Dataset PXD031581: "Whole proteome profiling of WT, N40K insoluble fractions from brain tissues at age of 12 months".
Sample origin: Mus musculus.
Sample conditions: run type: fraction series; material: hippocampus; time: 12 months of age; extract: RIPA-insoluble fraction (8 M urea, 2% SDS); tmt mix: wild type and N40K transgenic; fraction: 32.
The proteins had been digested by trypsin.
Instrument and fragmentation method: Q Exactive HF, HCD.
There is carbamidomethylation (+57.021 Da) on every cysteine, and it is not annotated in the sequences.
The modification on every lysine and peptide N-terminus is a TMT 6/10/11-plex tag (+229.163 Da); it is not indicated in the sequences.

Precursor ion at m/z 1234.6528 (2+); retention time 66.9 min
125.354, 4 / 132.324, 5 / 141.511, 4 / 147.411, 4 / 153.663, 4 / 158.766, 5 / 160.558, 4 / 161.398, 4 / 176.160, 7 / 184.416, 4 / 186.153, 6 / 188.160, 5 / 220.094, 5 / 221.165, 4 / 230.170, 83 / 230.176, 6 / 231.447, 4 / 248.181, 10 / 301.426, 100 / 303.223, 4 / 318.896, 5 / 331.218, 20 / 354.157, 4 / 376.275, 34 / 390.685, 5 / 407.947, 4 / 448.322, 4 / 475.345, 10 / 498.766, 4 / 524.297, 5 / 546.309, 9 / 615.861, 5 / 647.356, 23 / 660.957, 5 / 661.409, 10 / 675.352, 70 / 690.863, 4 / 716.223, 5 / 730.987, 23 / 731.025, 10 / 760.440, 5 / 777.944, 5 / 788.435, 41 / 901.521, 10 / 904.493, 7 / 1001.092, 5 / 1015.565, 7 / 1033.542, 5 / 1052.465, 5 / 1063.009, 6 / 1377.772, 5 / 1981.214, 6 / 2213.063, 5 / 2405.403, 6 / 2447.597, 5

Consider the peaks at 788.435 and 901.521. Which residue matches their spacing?
The two peaks differ by 113.086; this matches leucine or isoleucine (L/I), residue mass 113.084.

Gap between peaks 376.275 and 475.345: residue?
The difference is 99.070, which corresponds to valine (V), residue mass 99.068.

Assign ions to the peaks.
376.275 [y1 +K], 475.345 [y2 +V], 661.409 [y4 +GE], 904.493 [y6 +EN], 1033.542 [y7 +E], 331.218 [b1 +T], 546.309 [b3 +SQ], 675.352 [b4 +E], 788.435 [b5 +I], 901.521 [b6 +L], 1015.565 [b7 +N], 303.223 [a1], 647.356 [a4], 760.440 [a5], 230.170 [intact tag]

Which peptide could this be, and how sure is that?
- TSQEILNSSFVEENGEVK (prob. 99%)